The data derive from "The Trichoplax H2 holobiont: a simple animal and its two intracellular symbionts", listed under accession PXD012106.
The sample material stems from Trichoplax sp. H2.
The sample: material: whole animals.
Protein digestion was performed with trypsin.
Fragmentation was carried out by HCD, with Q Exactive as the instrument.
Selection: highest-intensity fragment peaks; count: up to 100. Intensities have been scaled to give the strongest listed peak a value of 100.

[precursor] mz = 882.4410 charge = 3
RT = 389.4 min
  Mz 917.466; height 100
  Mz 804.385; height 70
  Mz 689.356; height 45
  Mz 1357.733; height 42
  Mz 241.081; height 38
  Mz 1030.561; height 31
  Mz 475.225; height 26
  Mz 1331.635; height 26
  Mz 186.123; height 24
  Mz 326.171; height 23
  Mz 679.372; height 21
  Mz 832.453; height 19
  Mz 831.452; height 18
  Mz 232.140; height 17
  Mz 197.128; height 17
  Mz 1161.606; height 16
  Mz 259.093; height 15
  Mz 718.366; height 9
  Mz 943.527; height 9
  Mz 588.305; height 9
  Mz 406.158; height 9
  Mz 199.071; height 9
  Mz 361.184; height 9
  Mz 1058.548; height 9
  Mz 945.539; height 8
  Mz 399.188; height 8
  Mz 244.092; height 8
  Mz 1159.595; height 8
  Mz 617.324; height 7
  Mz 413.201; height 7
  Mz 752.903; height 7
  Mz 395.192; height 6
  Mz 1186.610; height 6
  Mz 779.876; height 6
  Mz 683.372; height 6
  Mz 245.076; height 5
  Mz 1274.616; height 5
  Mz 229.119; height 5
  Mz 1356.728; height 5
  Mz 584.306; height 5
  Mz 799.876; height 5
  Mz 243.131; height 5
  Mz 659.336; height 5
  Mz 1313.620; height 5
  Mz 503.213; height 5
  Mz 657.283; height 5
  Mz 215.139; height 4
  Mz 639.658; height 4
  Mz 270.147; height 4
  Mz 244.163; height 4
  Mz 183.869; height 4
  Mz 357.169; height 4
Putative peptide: VGKPTAEFLDQQGDEILDTLNEGR (99%)
Modifications: none | Elemental formula: C113H181N31O42 | Calculated monoisotopic mass: 2644.2980 Da | Intensity explained: 61% | Cleavages seen: 15 of 23 | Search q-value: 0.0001 | Source protein: ATP synthase subunit b (TRIADDRAFT_63741, B3RRP7) | Position in protein: 112-135 | Measured neutral mass: 2644.301 Da | Stretches of unproven order: V1-E7, F8-L9, G23-R24
Identified fragments: 186.123: internal GK | 197.128: internal TL-H2O | 215.139: internal TL | 229.119: internal LD | 232.140: y2 | 244.092: internal DQ | 245.076: internal DE | 270.147: internal PTA | 361.184: y3 | 399.188: internal PTAE | 475.225: y4 | 588.305: y5 | 659.336: internal PTAEFL | 683.372: b7 | 689.356: y6 | 799.876: b15-NH3 2+ | 804.385: y7 | 917.466: y8 | 943.527: b9 | 1030.561: y9 | 1058.548: b10 | 1159.595: y10 | 1186.610: b11 | 1274.616: y11 | 1313.620: y12-H2O | 1331.635: y12